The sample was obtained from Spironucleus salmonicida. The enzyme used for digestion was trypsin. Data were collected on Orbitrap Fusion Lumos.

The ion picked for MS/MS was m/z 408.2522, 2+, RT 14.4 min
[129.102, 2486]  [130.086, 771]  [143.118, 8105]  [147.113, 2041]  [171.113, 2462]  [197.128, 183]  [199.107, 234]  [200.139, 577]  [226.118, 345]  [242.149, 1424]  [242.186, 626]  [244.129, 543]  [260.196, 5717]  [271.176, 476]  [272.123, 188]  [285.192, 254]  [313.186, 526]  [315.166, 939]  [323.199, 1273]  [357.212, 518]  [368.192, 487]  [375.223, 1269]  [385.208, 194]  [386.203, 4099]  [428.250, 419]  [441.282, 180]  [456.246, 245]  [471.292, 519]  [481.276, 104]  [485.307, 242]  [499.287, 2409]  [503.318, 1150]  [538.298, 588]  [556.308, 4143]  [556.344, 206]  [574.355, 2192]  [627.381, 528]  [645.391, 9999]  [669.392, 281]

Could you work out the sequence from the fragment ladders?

A precursor at m/z 408.2522 with charge 2+ means a neutral mass of 814.490 Da.

y series, C-terminal residue first, counted from water plus a proton (19.018):
y1 147.113: +128.095 = K
y2 260.196: +113.083 = L/I
y3 375.223: +115.027 = D
y4 503.318: +128.095 = K
y5 574.355: +71.037 = A
y6 645.391: +71.036 = A
Remainder from the last y ion to MH+: 170.11 = tentatively A + V, or G + L/I, order unknown

b ladder, read from the N-terminal end, beginning with a proton (1.007):
b2 171.113: +170.106 = tentatively A + V, or G + L/I, order unknown
b3 242.149: +71.036 = A
b4 313.186: +71.037 = A
b5 441.282: +128.096 = K
b6 556.308: +115.026 = D
b7 669.392: +113.084 = L/I
From the last b ion to the whole peptide (MH+ - H2O): 128.09 = K

So far the sequence reads (170.106 Da)AAKDLK, with masses in place of the unread parts. Leu and Ile weigh the same, so both are written L.

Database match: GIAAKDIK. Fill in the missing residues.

Gap 170.106 -> GI (170.106)
Total: 814.491 Da calculated, 814.490 Da from the precursor.

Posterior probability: 99%
Assigned peaks: 129.102 [y_1-H2O] | 130.086 [y_1-NH3] | 143.118 [a_2] | 147.113 [y_1] | 171.113 [b_2] | 200.139 [int AK] | 242.149 [b_3] | 242.186 [y_2-H2O] | 244.129 [int KD] | 260.196 [y_2] | 271.176 [int AAK] | 285.192 [a_4] | 313.186 [b_4] | 315.166 [int AKD] | 323.199 [y_6²⁺] | 357.212 [y_3-H2O] | 375.223 [y_3] | 386.203 [int AAKD] | 428.250 [int AKDI] | 441.282 [b_5] | 485.307 [y_4-H2O] | 503.318 [y_4] | 538.298 [b_6-H2O] | 556.308 [b_6] | 556.344 [y_5-H2O] | 574.355 [y_5] | 627.381 [y_6-H2O] | 645.391 [y_6] | 669.392 [b_7]